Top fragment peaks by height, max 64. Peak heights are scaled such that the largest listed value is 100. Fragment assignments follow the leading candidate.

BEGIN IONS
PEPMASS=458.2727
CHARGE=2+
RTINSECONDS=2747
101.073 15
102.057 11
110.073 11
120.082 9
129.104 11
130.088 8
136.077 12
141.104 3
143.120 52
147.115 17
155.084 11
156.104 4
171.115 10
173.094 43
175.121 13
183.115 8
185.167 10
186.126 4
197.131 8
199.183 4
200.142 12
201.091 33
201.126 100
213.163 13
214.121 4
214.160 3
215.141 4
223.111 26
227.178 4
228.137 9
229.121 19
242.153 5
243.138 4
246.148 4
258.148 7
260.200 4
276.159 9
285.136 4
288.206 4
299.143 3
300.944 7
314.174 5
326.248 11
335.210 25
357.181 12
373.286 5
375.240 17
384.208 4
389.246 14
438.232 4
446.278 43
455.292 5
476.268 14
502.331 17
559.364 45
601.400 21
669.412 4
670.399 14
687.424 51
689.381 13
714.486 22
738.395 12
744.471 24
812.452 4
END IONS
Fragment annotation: 101.073 (imm Q) | 175.121 (y1) | 201.126 (a2) | 229.121 (b2) | 288.206 (y2) | 335.210 (y6-H2O²⁺) | 357.181 (b3) | 375.240 (y3) | 446.278 (y4) | 559.364 (y5) | 669.412 (y6-H2O) | 670.399 (y6-NH3) | 687.424 (y6)
Match: DIQLASLR (99%)
PTMs: none
Formula: C39H70N12O13
Monoisotopic mass: 914.5185 Da
Precursor mass error: +13.4 ppm
Share of listed intensity explained: 39%
Bonds covered: 6 of 7
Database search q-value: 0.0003
Taxon: Carnobacterium maltaromaticum
Measured neutral mass: 914.531 Da
Order taken from the database: D1-I2
Probable co-eluting peptide: AEIVLLEK (2+), giving 147.115 (y1) | 201.091 (b2) | 276.159 (y2) | 314.174 (b3) | 389.246 (y3) | 502.331 (y4) | 601.400 (y5) | 714.486 (y6)

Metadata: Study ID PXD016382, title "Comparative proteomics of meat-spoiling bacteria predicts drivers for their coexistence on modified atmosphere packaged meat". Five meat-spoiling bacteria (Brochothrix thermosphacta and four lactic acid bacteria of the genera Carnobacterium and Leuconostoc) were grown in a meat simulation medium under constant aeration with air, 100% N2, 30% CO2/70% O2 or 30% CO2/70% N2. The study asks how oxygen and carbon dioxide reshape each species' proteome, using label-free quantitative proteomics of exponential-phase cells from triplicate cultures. Sample details: material: bacterial cells; medium: meat simulation medium; time: exponential growth phase. Digest: trypsin. Run on Q Exactive HF-X, fragmented with HCD.